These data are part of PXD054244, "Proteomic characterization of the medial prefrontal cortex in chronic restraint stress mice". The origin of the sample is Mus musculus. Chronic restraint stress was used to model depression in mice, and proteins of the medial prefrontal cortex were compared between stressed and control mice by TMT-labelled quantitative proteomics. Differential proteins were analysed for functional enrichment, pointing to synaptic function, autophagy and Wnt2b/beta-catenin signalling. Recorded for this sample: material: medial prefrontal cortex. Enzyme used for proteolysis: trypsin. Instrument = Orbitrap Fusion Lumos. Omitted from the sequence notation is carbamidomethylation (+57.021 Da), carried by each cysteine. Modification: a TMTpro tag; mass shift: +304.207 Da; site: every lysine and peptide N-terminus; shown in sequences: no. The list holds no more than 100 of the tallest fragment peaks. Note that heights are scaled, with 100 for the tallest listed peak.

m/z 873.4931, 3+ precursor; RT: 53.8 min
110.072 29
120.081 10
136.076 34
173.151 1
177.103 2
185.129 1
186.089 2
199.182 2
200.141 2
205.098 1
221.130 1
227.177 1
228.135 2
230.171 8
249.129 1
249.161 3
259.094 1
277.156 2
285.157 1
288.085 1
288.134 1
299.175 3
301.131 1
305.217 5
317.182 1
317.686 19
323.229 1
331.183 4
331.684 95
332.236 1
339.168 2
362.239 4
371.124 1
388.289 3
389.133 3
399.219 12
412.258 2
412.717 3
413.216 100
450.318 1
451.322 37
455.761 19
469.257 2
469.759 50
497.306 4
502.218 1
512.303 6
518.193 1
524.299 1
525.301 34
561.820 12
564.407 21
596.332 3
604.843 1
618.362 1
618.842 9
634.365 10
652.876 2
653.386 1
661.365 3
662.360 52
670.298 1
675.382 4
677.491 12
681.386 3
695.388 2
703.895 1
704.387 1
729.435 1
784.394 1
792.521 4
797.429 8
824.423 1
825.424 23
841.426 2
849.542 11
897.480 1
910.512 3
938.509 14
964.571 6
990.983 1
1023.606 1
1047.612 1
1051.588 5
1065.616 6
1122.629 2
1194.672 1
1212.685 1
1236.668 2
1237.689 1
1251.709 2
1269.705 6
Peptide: GYHYIIANLGFTDGDLLK
Reliability: 0.99
Precursor mass error: +6.6 ppm
Cleavages seen: 17 of 17
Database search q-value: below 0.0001
Protein match: Glutamate receptor 2 (Gria2, P23819)
Organism: Mus musculus
Precursor neutral mass: 2617.457 Da
Order not shown by the fragments: none
Fragment matches: 413.216 is b4^2, 331.684 is b3^2, 662.360 is b3, 469.759 is b5^2, 451.322 is y1, 136.076 is imm. Y, 525.301 is b2, 110.072 is imm. H, 825.424 is b4, 564.407 is y2, 938.509 is b5, 677.491 is y3, 561.820 is b7^2, 849.542 is y5, 634.365 is a3, 120.081 is imm. F, 618.842 is b8^2, 797.429 is a4, 1065.616 is y7, 964.571 is y6, 1269.705 is y9, 1051.588 is b6, 305.217 is whole tag, 497.306 is a2, 675.382 is b9^2, 362.239 is b1, 792.521 is y4, 910.512 is a5, 299.175 is int(IAN), 389.133 is int(TDGD), 249.161 is int(YI-CO), 228.135 is int(NL), 1236.668 is b8, 695.388 is b10-NH3^2, 1122.629 is b7, 177.103 is int(GF-CO), 186.089 is int(AN), 277.156 is int(YI), 200.141 is int(NL-CO), 412.258 is int(IIAN), 199.182 is int(II-CO), 285.157 is int(NLG), 1212.685 is y8, 288.085 is int(DGD), 1023.606 is a6, 227.177 is int(II), 703.895 is b10^2, 185.129 is int(IA), 1047.612 is y7-H2O, 301.131 is int(YH), 205.098 is int(GF), 1194.672 is y8-H2O